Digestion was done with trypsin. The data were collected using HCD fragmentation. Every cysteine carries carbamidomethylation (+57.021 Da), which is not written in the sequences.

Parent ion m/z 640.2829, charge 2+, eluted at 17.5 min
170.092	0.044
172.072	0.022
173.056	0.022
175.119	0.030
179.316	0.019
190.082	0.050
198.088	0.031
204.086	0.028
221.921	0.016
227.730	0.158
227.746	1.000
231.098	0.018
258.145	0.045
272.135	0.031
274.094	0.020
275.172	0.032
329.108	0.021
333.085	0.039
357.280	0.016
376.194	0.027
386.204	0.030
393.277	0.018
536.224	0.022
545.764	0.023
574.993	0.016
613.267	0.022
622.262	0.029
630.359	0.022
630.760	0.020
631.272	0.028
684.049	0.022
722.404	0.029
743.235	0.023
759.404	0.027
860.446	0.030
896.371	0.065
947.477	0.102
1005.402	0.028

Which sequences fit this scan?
{"DGCSTENLQQK": "99%"}

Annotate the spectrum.
173.056: b2, 258.145: y2-NH3, 275.172: y2, 333.085: b3, 386.204: y3-NH3, 630.359: y5, 631.272: prec-H2O++, 759.404: y6, 860.446: y7, 947.477: y8, 1005.402: b9

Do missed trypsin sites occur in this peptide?
Zero.

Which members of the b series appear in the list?
b2, b3 and b9.

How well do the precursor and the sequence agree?
The error is +0.2 ppm relative to the theoretical m/z of 640.2828.

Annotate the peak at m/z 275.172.
For m/z 275.172, the assignment is y2: the last 2 residues (QK), charge 1+.